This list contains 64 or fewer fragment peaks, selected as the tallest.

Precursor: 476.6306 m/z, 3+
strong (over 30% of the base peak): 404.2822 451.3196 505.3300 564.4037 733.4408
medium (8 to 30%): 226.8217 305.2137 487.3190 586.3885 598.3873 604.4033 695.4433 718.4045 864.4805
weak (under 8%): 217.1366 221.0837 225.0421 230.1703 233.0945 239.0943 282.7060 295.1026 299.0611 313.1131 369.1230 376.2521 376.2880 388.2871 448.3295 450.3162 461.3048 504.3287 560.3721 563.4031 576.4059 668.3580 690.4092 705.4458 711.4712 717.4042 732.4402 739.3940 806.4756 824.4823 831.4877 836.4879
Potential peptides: {"(tmtpro)-VTVEMLK(tmtpro)": "near certain"}
Mods: a TMTpro tag on the N-terminus and a TMTpro tag on K7 | Monoisotopic mass: 1426.8715 Da | Bond coverage: 6 of 6 | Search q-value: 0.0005 | From protein: Putative phosphoenolpyruvate carboxylase (Bd1052, Q6MP17) | Location: 85-91 | Species: Bdellovibrio bacteriovorus | Precursor neutral mass: 1426.870 Da | Order not fixed by the main ion series: none
Fragment assignments: y2++ at 282.7060, whole tag at 305.2137, a1 at 376.2880, b1 at 404.2822, y1 at 451.3196, b2-H2O at 487.3190, b2 at 505.3300, y2 at 564.4037, a3 at 576.4059, b3-H2O at 586.3885, b3 at 604.4033, y3 at 695.4433, a4 at 705.4458, b4 at 733.4408, y4-H2O at 806.4756, y4 at 824.4823, a5 at 836.4879, b5 at 864.4805

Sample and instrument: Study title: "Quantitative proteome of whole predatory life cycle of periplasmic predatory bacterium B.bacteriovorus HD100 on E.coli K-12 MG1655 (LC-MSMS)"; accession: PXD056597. Source organism: Bdellovibrio bacteriovorus HD100. Sample details: strain: HD100 and K-12 MG1655; material: cell pellet; genotype: wild type; medium: Ca/HEPES buffer. Proteins were cut into peptides with trypsin. The peptides were measured on Orbitrap Fusion Lumos.